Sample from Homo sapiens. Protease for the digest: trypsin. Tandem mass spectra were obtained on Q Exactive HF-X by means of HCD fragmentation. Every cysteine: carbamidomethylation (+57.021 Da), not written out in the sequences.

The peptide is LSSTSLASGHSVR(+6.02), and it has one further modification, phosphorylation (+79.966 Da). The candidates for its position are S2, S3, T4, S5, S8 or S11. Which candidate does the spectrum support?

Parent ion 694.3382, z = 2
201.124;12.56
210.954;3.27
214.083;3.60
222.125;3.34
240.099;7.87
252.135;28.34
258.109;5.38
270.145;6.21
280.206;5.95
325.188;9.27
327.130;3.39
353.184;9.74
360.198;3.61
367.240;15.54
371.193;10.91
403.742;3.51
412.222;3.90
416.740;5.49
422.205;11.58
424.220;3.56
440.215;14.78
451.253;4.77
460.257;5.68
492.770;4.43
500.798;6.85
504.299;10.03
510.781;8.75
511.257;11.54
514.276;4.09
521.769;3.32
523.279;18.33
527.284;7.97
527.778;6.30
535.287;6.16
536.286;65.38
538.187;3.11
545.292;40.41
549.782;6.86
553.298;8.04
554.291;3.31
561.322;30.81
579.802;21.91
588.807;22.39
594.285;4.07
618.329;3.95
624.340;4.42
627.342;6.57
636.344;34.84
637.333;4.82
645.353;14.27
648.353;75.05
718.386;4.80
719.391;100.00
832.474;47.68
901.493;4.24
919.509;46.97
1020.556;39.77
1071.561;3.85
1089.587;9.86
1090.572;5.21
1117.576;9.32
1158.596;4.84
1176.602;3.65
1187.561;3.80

Ion(s) b2 at 201.124, y11++ at 594.285 and y11 at 1187.561: match for S3, no match for S2. y10++ at 510.781 and y10 at 1020.556 can be matched with the modification on S3, but not with it on T4. Fits S3, not S5: y10++ at 510.781, y9 at 919.509 and y10 at 1020.556. Position of the modification: S3. Written out: LSS(+79.97)TSLASGHSVR(+6.02).

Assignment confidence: very high
Interpreted peaks: 280.206: y2; 367.240: y3; 504.299: y4; 561.322: y5; 648.353: y6; 719.391: y7; 360.198: y7++; 832.474: y8; 416.740: y8++; 919.509: y9; 460.257: y9++; 1020.556: y10; 510.781: y10++; 1187.561: y11; 594.285: y11++; 201.124: b2; 901.493: y9-H2O; 451.253: y9-H2O++; 545.292: y11-H3PO4++; 1176.602: y12-H3PO4; 588.807: y12-H3PO4++; 270.145: b3-H3PO4; 371.193: b4-H3PO4; 538.187: b5-H2O; 645.353: precursor-H3PO4++